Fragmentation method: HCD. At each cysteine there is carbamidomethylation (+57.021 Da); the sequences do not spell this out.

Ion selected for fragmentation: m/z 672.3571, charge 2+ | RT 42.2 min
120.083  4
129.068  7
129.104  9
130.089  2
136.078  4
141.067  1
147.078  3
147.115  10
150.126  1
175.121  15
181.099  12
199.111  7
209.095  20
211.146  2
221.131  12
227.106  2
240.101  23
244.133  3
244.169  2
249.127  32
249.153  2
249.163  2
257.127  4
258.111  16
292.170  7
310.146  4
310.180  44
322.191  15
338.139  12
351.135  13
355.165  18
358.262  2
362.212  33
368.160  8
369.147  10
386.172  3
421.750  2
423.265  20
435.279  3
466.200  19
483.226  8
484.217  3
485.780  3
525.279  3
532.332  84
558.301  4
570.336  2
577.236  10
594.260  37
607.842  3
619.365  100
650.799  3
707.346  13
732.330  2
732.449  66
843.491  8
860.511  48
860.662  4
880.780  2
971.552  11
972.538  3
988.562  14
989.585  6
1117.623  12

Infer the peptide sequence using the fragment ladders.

Since the precursor at m/z 672.3571 has charge 2+, its neutral mass is 1342.700 Da.

In the y series, reading runs from the C-terminus and begins at water plus a proton (19.018):
y1 175.121: +156.103 = R
y2 322.191: +147.070 = F
y3 435.279: +113.088 = L/I
y4 532.332: +97.053 = P
y5 619.365: +87.033 = S
y6 732.449: +113.084 = L/I
y7 860.511: +128.062 = Q
y9 1117.623: +257.112 = a gap, perhaps A + W, or E + Q
Difference between MH+ and the last y ion: 226.08 = a gap, perhaps E + P

These singly charged ions give only part of the sequence: <gap 226.08><gap 257.112>QLSPLFR. Mass does not tell L from I, so L stands for either.

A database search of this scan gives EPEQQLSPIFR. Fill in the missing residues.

The gap of 226.08 is EP, calculated 226.095.
The gap of 257.112 is EQ, calculated 257.101.
The peptide's calculated mass is 1342.688 Da.

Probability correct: 0.99
Explained peaks: 120.083 -> imm(F) | 175.121 -> y1 | 199.111 -> a2 | 209.095 -> b2-H2O | 211.146 -> int. PI | 227.106 -> b2 | 240.101 -> int. EQ-H2O | 257.127 -> int. QQ | 258.111 -> int. EQ | 322.191 -> y2 | 338.139 -> b3-H2O | 355.165 -> int. PEQ | 368.160 -> int. EQQ-H2O | 386.172 -> int. EQQ | 421.750 -> y7-H2O(2+) | 435.279 -> y3 | 466.200 -> b4-H2O | 483.226 -> int. PEQQ | 485.780 -> y8-H2O(2+) | 532.332 -> y4 | 594.260 -> b5-H2O | 607.842 -> y10(2+) | 619.365 -> y5 | 707.346 -> b6-H2O | 732.449 -> y6 | 843.491 -> y7-NH3 | 860.511 -> y7 | 971.552 -> y8-NH3 | 1117.623 -> y9